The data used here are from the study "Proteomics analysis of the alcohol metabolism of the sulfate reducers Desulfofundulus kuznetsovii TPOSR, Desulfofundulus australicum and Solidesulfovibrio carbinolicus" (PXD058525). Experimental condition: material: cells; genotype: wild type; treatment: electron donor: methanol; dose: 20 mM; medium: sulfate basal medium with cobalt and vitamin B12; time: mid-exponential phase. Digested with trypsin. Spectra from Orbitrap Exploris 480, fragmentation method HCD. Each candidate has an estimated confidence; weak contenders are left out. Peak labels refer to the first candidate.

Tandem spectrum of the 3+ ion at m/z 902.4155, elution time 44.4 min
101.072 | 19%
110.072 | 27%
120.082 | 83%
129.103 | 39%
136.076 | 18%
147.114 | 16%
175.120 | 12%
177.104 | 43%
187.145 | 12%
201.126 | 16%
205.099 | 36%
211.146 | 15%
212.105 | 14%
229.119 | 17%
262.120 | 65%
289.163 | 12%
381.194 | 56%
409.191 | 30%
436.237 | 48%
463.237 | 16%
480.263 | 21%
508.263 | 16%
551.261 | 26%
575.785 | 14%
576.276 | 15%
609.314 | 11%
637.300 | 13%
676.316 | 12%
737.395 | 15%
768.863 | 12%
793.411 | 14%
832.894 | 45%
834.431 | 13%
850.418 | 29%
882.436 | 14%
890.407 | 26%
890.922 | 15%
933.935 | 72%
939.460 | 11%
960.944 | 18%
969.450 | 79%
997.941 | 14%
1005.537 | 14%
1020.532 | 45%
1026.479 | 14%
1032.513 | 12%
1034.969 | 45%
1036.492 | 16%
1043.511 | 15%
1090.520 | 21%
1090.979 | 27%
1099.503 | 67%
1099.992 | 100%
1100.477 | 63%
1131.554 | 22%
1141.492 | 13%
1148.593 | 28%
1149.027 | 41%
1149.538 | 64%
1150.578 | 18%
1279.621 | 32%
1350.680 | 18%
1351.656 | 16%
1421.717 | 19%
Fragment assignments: imm. F = 120.08, y_20++ = 969.45, y_19++ = 933.94, y_22++ = 1099.50, b_3 = 262.12, y_23++ isotope = 1149.54, a_4 = 381.19, y_4 = 436.24, y_10 = 1020.53, y_21++ = 1034.97, y_17++ = 832.89, a_2 = 177.10, y_23++ = 1149.03, b_2 = 205.10, y_12 = 1279.62, b_4 = 409.19, y_8 = 850.42, y_11 = 1148.59, y_22-NH3++ = 1090.98, y_5 = 551.26, y_18++ = 890.41, y_11-NH3 = 1131.55, a_5 = 480.26, imm. Q = 101.07, y_14 = 1421.72, y_20-NH3++ = 960.94, y_13 = 1350.68, internal-VE = 229.12, b_5 = 508.26, internal-VE-CO = 201.13, b_6 = 637.30, y_15++ = 768.86, y_1 = 175.12, y_3 = 289.16
Putative IDs: {"GFGFVEMASDGADAAMQGLNGKDFGGR": "99%"}
Error: +8.7 ppm
Explained intensity: 66%
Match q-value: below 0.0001
Protein match: RNA-binding protein (C3Y92_04640, A0A4P6HN59)
Residues: 45-71
Residues the ladder does not order: G1-F2, G11-A12, G18-L19, N20-K22